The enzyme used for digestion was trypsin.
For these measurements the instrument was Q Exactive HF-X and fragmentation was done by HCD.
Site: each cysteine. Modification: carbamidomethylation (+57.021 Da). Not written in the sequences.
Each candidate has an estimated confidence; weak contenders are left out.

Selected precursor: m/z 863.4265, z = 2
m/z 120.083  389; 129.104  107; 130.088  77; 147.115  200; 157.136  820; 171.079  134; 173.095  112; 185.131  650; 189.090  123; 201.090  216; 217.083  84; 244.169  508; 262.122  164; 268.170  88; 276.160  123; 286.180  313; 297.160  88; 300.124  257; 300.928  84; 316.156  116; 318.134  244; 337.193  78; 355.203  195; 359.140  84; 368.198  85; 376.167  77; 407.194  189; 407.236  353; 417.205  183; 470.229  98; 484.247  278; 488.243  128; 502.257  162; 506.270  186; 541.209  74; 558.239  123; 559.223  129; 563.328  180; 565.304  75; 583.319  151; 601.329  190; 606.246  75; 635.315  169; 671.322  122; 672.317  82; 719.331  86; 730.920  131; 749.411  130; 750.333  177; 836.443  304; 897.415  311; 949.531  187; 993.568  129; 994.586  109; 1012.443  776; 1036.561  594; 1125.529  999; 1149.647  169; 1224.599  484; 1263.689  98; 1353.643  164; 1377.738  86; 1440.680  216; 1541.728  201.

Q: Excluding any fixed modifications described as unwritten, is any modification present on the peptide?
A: Nope.

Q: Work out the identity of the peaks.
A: 147.115 y1 +K, 276.160 y2 +E, 506.270 y4 +VM, 635.315 y5 +E, 897.415 y7 +FD, 1012.443 y8 +D, 1125.529 y9 +L, 1224.599 y10 +V, 1353.643 y11 +E, 1440.680 y12 +S, 1541.728 y13 +T, 185.131 b2 +AI, 286.180 b3 +T, 502.257 b5 +SE, 601.329 b6 +V, 129.104 y1-H2O, 130.088 y1-NH3, 268.170 b3-H2O, 355.203 b4-H2O, 484.247 b5-H2O, 583.319 b6-H2O, 157.136 a2, 171.079 int TS-H2O, 189.090 int TS, 217.083 int SE, 300.124 int TSE-H2O, 316.156 int SEV, 318.134 int TSE, 417.205 int TSEV, 120.083 imm. F

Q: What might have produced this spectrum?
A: AITSEVLDFDEVMEK [near certain, 99%]
Further peaks fit a co-eluting peptide: EAFNNLSLSWGVYPK (2+), giving 201.090 b2, 244.169 y2, 407.236 y3, 563.328 y5, 749.411 y6, 836.443 y7, 949.531 y8, 1036.561 y9, 1149.647 y10, 1263.689 y11, 1377.738 y12